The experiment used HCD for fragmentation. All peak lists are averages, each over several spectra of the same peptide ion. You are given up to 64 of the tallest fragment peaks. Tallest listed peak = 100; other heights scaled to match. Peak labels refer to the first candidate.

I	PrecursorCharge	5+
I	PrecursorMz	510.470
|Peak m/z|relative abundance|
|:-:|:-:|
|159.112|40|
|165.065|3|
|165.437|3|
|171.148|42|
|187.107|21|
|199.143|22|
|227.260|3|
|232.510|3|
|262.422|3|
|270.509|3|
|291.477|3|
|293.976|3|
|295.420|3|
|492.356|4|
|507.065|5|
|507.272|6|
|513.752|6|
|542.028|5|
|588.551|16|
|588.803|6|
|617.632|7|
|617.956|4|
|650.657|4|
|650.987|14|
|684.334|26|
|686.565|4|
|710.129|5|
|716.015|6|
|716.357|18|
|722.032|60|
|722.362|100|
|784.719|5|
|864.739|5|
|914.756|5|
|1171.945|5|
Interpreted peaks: {"617.632": "y14+++", "650.657": "y15+++ +V", "684.334": "y16+++ +T", "722.032": "y17+++ +L", "199.143": "b2+ +VV", "171.148": "a2+", "507.065": "p-NH3^5", "507.272": "p-NH3^5 isotope", "617.956": "y14+++ isotope", "722.362": "y17+++ isotope"}
Top candidate: VVSVLTVLHQDW[+15.9949]LNGKEYK[+15.9949]C[+57.0215]K
Match confidence: possible, 55%
Alternative assignments: VVSVLTVLH[+15.9949]QDWLNGKEYK[+15.9949]C[+57.0215]K (unlikely, 35%)
Localization is not certain.